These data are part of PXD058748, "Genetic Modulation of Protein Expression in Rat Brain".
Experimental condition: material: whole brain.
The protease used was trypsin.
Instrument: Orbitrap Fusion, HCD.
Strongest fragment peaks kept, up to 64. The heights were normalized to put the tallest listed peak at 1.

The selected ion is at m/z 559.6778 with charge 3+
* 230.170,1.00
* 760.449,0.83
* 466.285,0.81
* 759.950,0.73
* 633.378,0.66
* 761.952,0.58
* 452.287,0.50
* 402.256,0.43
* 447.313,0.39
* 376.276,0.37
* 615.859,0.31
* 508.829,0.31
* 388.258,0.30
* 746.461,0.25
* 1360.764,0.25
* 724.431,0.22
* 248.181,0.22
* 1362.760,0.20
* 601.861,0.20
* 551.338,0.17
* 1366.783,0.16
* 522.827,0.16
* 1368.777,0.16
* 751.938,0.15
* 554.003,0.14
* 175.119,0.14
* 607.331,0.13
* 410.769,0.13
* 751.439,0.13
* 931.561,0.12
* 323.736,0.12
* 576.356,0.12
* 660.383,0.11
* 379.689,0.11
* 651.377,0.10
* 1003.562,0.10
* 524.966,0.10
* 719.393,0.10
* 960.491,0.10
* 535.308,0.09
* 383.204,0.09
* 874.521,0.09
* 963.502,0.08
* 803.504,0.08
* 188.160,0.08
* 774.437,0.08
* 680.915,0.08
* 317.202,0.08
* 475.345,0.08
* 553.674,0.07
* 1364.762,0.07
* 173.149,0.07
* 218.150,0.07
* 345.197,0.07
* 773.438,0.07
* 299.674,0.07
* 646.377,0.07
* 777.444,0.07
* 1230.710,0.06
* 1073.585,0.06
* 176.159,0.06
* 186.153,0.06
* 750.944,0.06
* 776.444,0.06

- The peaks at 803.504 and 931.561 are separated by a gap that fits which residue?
  The gap comes to 128.057. The residue that fits is glutamine (Q), residue mass 128.059.

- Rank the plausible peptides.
  [+229.1629]-SK[+229.1629]EQIGEAK[+229.1629], confident, 99%

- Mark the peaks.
  230.17 (whole tag) | 466.29 (b4 2+) | 633.38 (y4) | 402.26 (b3 2+) | 447.31 (y2) | 376.28 (y1) | 615.86 (b7 2+) | 746.46 (y5) | 551.34 (b6 2+) | 522.83 (b5 2+) | 554.00 (precursor-NH3 3+) | 931.56 (b4) | 576.36 (y3) | 651.38 (b8 2+) | 1003.56 (y7) | 874.52 (y6) | 803.50 (b3) | 680.92 (y8 2+) | 317.20 (b1) | 553.67 (precursor-H2O 3+) | 1230.71 (b7)

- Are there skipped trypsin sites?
  No cut occurred after K2, so the count is 1.

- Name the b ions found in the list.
  b1, b3, b4, b5, b6, b7 and b8.